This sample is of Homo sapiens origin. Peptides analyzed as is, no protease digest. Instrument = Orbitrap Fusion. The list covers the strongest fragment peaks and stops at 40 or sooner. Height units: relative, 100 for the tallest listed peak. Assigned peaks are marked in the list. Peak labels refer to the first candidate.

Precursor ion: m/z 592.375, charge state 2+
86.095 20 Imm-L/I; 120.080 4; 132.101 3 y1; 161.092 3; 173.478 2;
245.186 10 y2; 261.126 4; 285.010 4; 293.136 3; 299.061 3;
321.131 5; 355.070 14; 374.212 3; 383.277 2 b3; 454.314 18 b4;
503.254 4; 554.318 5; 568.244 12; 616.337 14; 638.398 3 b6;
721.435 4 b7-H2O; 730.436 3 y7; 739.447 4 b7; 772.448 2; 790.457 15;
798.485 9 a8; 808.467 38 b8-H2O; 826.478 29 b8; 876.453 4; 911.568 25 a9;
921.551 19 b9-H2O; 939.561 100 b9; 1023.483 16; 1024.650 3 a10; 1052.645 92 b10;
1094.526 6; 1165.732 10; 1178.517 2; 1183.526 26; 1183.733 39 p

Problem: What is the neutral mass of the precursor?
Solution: 1182.735 Da, which is the difference m/z − 1.00728 multiplied by 2.

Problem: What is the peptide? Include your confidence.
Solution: RLLAPSTSLLL, 99%